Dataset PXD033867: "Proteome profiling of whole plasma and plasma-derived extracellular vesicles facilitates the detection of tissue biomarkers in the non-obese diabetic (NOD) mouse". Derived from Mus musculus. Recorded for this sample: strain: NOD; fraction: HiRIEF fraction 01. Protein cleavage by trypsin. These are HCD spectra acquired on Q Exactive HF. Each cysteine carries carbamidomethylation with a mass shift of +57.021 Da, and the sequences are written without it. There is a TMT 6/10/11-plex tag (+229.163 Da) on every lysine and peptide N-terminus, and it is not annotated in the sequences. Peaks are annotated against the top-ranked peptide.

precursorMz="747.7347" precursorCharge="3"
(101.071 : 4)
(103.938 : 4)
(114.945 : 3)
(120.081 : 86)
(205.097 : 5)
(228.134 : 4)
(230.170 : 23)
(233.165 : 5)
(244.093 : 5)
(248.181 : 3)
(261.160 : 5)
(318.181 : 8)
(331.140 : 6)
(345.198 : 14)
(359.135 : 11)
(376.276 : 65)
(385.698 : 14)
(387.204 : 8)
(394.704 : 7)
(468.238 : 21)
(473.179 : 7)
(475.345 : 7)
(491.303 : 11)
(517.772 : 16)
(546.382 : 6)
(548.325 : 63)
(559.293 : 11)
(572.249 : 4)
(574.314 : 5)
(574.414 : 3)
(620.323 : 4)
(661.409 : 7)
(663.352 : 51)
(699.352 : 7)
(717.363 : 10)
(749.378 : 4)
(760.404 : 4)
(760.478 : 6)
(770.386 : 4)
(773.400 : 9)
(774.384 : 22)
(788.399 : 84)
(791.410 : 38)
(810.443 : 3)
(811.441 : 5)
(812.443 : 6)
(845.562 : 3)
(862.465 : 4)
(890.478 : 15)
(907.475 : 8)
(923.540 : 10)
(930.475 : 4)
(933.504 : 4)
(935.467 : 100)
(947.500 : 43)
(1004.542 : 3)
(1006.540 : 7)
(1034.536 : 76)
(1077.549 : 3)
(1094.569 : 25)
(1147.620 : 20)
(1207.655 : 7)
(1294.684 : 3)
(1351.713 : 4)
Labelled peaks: 376.276 = y(1) +K, 491.303 = y(2) +D, 548.325 = y(3) +G, 663.352 = y(4) +D, 791.410 = y(5) +Q, 890.478 = y(6) +V, 947.500 = y(7) +G, 1094.569 = y(8) +F, 1207.655 = y(9) +I, 345.198 = b(1) +N(+0.98), 559.293 = b(3) +VD, 717.363 = b(5) +GT, 788.399 = b(6) +A, 935.467 = b(7) +F, 1034.536 = b(8) +V, 1147.620 = b(9) +I, 1294.684 = b(10) +F, 1351.713 = b(11) +G, 773.400 = y(5)-H2O, 774.384 = y(5)-NH3, 387.204 = y(5)-H2O^2, 930.475 = y(7)-NH3, 1077.549 = y(8)-NH3, 699.352 = b(5)-H2O, 770.386 = b(6)-H2O, 760.404 = a(6), 907.475 = a(7), 1006.540 = a(8), 205.097 = int FG, 228.134 = int VQ, 233.165 = int IF-CO, 244.093 = int QD, 261.160 = int IF, 318.181 = int AFV, 101.071 = imm Q, 120.081 = imm F, 230.170 = intact tag
Peptide candidates:
#1 N(+0.98)VDGTAFVIFGVQDGDK	99%
Modified residues: deamidation on N1 | Elemental formula: C95[13C]8H159N21[15N]2O32 | Theoretical neutral mass: 2240.1731 Da | Mass error: +4.1 ppm | Cleavages seen: 14 of 16 | Protein match: Complement C3 (C3, P01027) | Position in protein: 265-281 | Species: Mus musculus | Observed mass: 2240.182 Da | Order not fixed by the main ion series: V2-D3, G4-T5